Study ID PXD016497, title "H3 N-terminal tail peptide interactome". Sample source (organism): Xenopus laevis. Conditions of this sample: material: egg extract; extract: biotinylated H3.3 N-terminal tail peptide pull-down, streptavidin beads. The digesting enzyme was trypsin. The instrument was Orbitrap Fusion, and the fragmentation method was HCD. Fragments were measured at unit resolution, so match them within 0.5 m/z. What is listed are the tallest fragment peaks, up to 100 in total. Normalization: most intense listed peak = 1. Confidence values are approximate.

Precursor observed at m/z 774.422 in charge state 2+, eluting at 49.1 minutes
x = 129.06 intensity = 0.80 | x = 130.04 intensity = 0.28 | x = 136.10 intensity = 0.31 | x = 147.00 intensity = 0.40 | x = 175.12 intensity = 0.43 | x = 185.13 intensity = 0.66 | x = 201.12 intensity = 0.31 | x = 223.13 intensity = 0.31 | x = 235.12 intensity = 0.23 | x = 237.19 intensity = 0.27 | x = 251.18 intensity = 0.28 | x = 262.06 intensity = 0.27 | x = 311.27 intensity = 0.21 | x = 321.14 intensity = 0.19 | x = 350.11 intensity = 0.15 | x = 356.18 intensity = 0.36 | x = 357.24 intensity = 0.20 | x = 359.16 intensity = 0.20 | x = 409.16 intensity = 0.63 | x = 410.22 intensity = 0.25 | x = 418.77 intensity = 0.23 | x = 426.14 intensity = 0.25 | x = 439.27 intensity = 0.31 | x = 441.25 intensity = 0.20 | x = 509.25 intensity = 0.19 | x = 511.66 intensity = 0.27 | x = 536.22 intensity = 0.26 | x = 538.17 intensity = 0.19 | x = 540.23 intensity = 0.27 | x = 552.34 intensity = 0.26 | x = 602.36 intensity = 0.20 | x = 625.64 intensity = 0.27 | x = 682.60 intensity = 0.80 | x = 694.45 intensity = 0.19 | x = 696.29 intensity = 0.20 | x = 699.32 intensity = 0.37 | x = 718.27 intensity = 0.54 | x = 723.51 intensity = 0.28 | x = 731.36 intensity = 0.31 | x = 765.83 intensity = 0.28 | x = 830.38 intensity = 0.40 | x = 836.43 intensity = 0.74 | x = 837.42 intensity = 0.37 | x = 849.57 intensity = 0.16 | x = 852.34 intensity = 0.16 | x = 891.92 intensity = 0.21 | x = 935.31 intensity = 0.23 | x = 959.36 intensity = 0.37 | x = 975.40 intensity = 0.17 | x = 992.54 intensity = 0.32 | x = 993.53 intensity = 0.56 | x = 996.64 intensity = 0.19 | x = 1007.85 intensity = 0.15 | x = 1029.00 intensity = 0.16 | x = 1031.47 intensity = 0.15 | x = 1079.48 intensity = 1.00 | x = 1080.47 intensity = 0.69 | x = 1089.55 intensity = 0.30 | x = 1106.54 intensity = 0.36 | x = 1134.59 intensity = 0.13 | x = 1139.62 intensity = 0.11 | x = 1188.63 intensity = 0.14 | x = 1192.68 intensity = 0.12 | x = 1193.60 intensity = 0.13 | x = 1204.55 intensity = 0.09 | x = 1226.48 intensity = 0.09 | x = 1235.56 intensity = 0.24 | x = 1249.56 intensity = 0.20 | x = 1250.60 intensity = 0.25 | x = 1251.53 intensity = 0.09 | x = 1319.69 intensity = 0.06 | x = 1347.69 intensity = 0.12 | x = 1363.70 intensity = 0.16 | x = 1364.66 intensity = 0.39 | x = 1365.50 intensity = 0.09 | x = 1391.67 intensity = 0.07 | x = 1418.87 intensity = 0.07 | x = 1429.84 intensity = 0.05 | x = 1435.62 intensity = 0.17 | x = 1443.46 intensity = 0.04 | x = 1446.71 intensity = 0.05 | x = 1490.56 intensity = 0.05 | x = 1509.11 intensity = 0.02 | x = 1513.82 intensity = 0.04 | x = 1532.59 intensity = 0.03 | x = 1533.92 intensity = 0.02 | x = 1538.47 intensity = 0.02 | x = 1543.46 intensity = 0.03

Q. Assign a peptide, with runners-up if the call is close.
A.
1. IANGLSGVHFIYTR, 0.99

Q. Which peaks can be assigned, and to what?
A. 136.10: imm Y, 175.12: y1, 185.13: b2, 356.18: b4, 439.27: y3, 441.25: a5, 540.23: y9 2+, 552.34: y4, 682.60: y12 2+, 694.45: b8-H2O, 699.32: y5, 718.27: y13 2+, 836.43: y6, 837.42: y6 13C, 849.57: b9, 992.54: y8, 996.64: b10, 1079.48: y9, 1080.47: y9 13C, 1192.68: y10, 1249.56: y11, 1363.70: y12

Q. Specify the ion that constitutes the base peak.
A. m/z 1079.48, ion y9, the last 9 residues (SGVHFIYTR), charge 1+.

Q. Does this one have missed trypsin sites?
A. Zero missed sites.

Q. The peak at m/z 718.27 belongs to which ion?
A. Assignment for m/z 718.27: y13 2+, i.e. the last 13 residues (ANGLSGVHFIYTR), charge 2+.

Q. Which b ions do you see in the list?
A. b2, b4, b9 and b10.